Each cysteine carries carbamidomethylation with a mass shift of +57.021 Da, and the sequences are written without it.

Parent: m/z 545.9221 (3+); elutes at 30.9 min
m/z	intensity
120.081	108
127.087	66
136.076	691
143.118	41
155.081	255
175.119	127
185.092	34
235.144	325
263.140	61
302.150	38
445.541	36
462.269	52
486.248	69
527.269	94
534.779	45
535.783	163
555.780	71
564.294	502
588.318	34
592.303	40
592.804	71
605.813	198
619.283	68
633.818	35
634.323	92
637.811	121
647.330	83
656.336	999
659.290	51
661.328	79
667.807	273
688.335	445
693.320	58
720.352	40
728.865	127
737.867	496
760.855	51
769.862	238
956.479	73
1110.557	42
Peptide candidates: {"PGFPGEYANDQERR": "fairly high"}
Chemical formula: C70H102N22O24
Explained intensity: 27%
Termini: one end was not made by the enzyme
Order not fixed by the main ion series: P1-G2, G5-D10, Q11-R13
Ion assignments:
m/z 136.076: immonium Y
m/z 667.807: y11++
m/z 155.081: b2
m/z 175.119: y1
m/z 120.081: immonium F
m/z 619.283: y10++
m/z 127.087: a2
m/z 659.290: y11-NH3++
m/z 302.150: b3
m/z 445.541: y11+++
m/z 588.318: y4

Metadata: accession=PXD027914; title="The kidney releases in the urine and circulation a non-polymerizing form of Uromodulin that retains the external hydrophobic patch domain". Sample from Homo sapiens. Conditions of this sample: material: urine; method: Orbitrap Exploris 480, FAIMS 3 compensation voltages, 180 min gradient. The proteins were cleaved with trypsin. Fragmentation = HCD.